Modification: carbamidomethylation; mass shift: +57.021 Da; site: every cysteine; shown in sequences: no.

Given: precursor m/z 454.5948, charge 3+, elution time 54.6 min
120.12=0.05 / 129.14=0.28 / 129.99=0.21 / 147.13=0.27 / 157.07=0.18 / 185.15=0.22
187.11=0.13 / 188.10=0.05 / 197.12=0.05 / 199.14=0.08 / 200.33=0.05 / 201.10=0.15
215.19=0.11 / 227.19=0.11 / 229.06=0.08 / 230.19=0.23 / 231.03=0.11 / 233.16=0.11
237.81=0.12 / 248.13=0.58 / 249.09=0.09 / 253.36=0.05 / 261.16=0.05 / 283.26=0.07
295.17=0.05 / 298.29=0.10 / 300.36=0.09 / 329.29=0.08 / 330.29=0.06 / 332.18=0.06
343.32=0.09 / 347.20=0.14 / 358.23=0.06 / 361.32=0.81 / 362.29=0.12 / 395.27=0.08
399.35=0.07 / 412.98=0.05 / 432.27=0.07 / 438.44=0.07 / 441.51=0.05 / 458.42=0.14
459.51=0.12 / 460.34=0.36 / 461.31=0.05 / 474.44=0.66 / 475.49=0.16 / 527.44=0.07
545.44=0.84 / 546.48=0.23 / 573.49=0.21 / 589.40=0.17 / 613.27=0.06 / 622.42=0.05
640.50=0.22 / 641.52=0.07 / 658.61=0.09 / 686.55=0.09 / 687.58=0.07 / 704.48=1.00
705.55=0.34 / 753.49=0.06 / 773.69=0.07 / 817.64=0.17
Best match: KAM(+15.99)LEDIAILTK
Estimated probability: 0.99
Molecular formula: C60H108N14O19S | Calculated mass: 1360.7636 Da | Share of listed intensity explained: 64% | Bonds covered: 9 of 11 | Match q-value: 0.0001
Peak assignments:
129.14 → y1-H2O
147.13 → y1
230.19 → y2-H2O
237.81 → y4 2+
248.13 → y2
343.32 → y3-H2O
347.20 → b3
361.32 → y3
362.29 → y3 iso1
460.34 → b4
461.31 → b4 iso1
474.44 → y4
475.49 → y4 iso1
527.44 → y5-H2O
545.44 → y5
546.48 → y5 iso1
589.40 → b5
640.50 → y6-H2O
658.61 → y6
704.48 → b6
705.55 → b6 iso1
773.69 → y7

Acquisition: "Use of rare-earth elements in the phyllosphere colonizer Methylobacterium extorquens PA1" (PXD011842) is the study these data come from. The material is from Methylorubrum extorquens PA1. Experimental condition: strain: PA1; material: bacterial cells. The digestion used trypsin. The instrument was Orbitrap Fusion, and the fragmentation method was HCD. Expect fragment mass errors of up to 0.5 m/z.